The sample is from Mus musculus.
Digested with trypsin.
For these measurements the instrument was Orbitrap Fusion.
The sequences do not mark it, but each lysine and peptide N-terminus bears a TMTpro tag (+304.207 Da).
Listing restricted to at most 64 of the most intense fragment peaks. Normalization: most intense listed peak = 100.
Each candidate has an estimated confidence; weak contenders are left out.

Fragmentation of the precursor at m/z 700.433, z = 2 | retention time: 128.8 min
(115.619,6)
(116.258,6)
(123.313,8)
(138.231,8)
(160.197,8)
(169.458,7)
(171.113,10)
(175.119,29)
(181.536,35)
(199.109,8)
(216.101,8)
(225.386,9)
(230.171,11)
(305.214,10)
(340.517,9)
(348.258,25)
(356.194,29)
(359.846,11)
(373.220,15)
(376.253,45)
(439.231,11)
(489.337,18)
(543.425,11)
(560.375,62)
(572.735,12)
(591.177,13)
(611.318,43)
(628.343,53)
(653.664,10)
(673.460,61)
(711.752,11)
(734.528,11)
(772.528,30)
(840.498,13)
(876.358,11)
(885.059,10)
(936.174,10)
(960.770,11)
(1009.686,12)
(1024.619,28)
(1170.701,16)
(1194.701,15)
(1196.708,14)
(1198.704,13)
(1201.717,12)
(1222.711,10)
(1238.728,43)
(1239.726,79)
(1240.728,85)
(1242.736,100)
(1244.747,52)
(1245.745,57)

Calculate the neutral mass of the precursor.
Computed: 1398.851 Da. Method: (m/z − 1.00728) × 2.

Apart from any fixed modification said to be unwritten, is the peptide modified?
No, there is none to report.

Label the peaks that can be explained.
175.119 = y1 +R, 373.220 = y3 +PT, 628.343 = y6 +PGT, 840.498 = y8 +LV, 1024.619 = y10 +LA, 376.253 = b1 +A, 489.337 = b2 +L, 560.375 = b3 +A, 673.460 = b4 +L, 772.528 = b5 +V, 356.194 = y3-NH3, 611.318 = y6-NH3, 348.258 = a1, 305.214 = tag ion

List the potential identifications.
ALALVPGTPTR
ID confidence: 99%